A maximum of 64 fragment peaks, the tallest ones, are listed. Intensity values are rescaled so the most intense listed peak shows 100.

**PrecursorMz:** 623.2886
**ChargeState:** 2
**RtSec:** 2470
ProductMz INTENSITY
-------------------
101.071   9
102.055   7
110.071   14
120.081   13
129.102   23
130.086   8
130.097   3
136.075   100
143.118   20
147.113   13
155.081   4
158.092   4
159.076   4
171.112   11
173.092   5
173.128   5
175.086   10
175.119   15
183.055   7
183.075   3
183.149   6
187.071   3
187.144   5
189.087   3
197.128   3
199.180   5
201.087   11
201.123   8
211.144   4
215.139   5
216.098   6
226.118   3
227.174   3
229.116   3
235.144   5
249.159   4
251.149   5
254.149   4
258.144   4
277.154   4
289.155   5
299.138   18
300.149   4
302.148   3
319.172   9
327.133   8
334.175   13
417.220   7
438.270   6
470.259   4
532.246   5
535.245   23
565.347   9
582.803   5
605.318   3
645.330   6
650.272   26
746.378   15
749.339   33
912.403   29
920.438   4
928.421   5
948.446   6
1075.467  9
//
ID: GLYYVDSEGSR, probability 99%
Formula: C54H80N14O20
Theoretical neutral mass: 1244.5673 Da
Precursor mass error: -3.8 ppm
Explained intensity: 55%
Bond coverage: 7 of 10
From protein: Proteasome subunit beta (Prosbeta5, Q9NHX7)
Taxon: Drosophila melanogaster
Measured neutral mass: 1244.563 Da
Marked peaks: E immonium at 102.06 | Y immonium at 136.08 | a2 at 143.12 | y1-NH3 at 158.09 | int EG-CO at 159.08 | b2 at 171.11 | y1 at 175.12 | int EG at 187.07 | int LY-CO at 249.16 | int LY at 277.15 | int YY-CO at 299.14 | y3-NH3 at 302.15 | y3 at 319.17 | int YY at 327.13 | b3 at 334.18 | y5 at 535.25 | y6 at 650.27 | y7 at 749.34 | y8 at 912.40 | y9 at 1075.47

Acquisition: The sample derives from Drosophila melanogaster. The peptides come from proteins digested with trypsin. The spectra come from Q Exactive, and fragmentation was by HCD.